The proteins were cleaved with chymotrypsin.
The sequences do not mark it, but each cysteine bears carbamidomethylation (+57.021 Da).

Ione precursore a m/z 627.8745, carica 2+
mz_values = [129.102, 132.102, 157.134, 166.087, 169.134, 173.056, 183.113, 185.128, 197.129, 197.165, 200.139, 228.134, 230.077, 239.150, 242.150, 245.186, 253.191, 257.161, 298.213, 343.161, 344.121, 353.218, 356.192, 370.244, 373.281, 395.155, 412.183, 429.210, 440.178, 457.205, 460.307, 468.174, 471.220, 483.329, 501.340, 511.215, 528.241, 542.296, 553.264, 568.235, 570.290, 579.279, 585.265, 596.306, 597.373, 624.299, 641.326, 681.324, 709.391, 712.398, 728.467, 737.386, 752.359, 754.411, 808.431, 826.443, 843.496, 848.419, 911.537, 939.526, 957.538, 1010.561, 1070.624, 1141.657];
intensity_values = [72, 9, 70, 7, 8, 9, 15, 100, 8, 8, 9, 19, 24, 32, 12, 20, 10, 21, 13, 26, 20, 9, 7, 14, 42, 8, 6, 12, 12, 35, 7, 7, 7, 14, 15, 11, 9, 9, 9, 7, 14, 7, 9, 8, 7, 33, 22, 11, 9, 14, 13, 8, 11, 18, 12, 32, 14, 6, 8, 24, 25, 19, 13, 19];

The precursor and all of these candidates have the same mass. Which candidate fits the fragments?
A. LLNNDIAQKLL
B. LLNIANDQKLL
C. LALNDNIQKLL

C

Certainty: 99%
Assignments: 132.102 (y1) | 245.186 (y2) | 373.281 (y3) | 501.340 (y4) | 728.467 (y6) | 843.496 (y7) | 957.538 (y8) | 1070.624 (y9) | 1141.657 (y10) | 185.128 (b2) | 298.213 (b3) | 641.326 (b6) | 754.411 (b7) | 1010.561 (b9) | 483.329 (y4-18) | 939.526 (y8-18) | 624.299 (b6-17) | 737.386 (b7-17) | 157.134 (a2) | 200.139 (internal-LN-28) | 228.134 (internal-LN) | 230.077 (internal-ND) | 242.150 (internal-IQ) | 257.161 (internal-QK) | 343.161 (internal-LND) | 344.121 (internal-NDN) | 356.192 (internal-NIQ) | 370.244 (internal-IQK) | 457.205 (internal-LNDN) | 471.220 (internal-DNIQ)